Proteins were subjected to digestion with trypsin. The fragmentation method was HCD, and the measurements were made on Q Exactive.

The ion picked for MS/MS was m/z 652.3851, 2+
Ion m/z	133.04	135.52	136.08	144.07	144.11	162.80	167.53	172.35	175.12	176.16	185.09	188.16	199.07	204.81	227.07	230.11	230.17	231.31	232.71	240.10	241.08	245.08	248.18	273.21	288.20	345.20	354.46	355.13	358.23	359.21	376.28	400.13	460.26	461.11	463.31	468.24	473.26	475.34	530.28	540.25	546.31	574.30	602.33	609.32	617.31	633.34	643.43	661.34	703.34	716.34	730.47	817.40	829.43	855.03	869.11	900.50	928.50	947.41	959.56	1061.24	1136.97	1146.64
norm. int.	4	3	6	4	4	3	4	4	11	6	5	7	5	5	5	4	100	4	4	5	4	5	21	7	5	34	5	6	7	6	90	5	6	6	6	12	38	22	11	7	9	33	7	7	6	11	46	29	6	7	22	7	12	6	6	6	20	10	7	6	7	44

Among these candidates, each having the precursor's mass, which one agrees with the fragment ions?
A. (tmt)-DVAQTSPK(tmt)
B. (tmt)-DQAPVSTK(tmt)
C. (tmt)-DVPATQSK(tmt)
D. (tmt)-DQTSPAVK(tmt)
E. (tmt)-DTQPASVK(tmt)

Best fit: D
Match counts for b and y ions: 4 for A, 5 for B, 5 for C, 11 for D and 8 for E.

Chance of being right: 0.99
Peak identities:
internal SP: 185.09
internal QT: 230.11
tag ion: 230.17
b1: 345.20
y1: 376.28
b2: 473.26
y2: 475.34
a3: 546.31
b3: 574.30
a4: 633.34
y4: 643.43
b4: 661.34
y5: 730.47
b6: 829.43
a7: 900.50
b7: 928.50
y7: 959.56